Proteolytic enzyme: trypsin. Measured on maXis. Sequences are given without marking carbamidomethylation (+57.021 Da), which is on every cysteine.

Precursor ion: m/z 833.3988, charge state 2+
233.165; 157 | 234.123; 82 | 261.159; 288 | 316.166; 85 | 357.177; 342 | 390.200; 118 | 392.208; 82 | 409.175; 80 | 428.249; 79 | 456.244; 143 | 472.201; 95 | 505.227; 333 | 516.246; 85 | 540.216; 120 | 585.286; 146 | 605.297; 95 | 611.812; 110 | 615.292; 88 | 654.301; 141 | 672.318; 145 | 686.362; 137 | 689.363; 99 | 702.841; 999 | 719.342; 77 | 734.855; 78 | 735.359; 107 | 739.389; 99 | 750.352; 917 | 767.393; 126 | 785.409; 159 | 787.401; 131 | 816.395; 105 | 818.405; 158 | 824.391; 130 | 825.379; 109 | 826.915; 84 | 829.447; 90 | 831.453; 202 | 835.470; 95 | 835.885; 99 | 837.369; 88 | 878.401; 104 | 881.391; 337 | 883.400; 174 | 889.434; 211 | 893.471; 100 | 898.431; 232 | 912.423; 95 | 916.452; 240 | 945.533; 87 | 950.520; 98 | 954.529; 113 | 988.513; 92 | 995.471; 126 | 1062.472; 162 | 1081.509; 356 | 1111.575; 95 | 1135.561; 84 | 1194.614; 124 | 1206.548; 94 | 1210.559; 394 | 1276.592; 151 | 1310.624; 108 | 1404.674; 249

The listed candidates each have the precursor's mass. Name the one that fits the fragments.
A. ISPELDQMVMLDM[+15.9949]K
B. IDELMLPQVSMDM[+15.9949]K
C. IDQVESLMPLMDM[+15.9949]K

C (IDQVESLMPLMDM[+15.9949]K). Series b and y, matched ions: 2 for A, 3 for B and 13 for C.

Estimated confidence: 90%
Next best: IDQVESLMPLM[+15.9949]DMK, 5%
Annotated peaks under the best match: 750.352 y6 | 1210.559 y10 | 1081.509 y9 | 357.177 b3 | 881.391 y7 | 916.452 b8 | 898.431 b8-H2O | 785.409 b7 | 585.286 b5 | 672.318 b6 | 456.244 b4 | 824.391 p-H2O^2+ | 767.393 b7-H2O | 540.216 y4 | 472.201 int DQVE | 409.175 y3 | 428.249 a4 | 719.342 y12^2+